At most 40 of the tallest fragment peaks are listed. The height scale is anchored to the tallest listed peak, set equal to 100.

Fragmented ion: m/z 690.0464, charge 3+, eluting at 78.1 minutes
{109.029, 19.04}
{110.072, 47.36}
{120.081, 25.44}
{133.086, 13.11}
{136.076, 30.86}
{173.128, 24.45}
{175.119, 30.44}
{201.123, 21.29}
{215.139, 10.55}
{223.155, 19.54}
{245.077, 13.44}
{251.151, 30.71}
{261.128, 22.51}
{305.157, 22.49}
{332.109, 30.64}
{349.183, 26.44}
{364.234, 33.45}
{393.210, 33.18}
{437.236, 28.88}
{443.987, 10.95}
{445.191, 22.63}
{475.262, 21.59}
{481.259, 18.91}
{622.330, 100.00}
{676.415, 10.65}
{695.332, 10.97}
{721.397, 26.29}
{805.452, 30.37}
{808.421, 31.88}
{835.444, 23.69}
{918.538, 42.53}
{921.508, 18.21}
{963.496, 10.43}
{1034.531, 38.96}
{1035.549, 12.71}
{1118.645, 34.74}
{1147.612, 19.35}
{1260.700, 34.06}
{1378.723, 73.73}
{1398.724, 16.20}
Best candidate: ISDEIIHLIAQNVFSNVR, probability 0.98
Modifications: none
Calculated mass: 2067.1113 Da
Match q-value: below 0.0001
Precursor neutral mass: 2067.117 Da
Annotated peaks:
{109.029, 19.04} (none)
{110.072, 47.36} (imm H)
{120.081, 25.44} (imm F)
{133.086, 13.11} (none)
{136.076, 30.86} (none)
{173.128, 24.45} (a2)
{175.119, 30.44} (y1)
{201.123, 21.29} (b2)
{215.139, 10.55} (none)
{223.155, 19.54} (int IH-CO)
{245.077, 13.44} (int DE)
{251.151, 30.71} (int IH)
{261.128, 22.51} (none)
{305.157, 22.49} (none)
{332.109, 30.64} (int SDE)
{349.183, 26.44} (none)
{364.234, 33.45} (int IIH)
{393.210, 33.18} (none)
{437.236, 28.88} (none)
{443.987, 10.95} (none)
{445.191, 22.63} (b4)
{475.262, 21.59} (y4)
{481.259, 18.91} (none)
{622.330, 100.00} (y5)
{676.415, 10.65} (none)
{695.332, 10.97} (none)
{721.397, 26.29} (y6)
{805.452, 30.37} (none)
{808.421, 31.88} (b7)
{835.444, 23.69} (y7)
{918.538, 42.53} (none)
{921.508, 18.21} (b8)
{963.496, 10.43} (y8)
{1034.531, 38.96} (y9)
{1035.549, 12.71} (none)
{1118.645, 34.74} (none)
{1147.612, 19.35} (y10)
{1260.700, 34.06} (y11)
{1378.723, 73.73} (none)
{1398.724, 16.20} (none)

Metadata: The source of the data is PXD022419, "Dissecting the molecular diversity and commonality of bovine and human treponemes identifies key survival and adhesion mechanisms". The sample: material: cell pellet. Proteins were cut into peptides with trypsin. Tandem mass spectra were obtained on Q Exactive.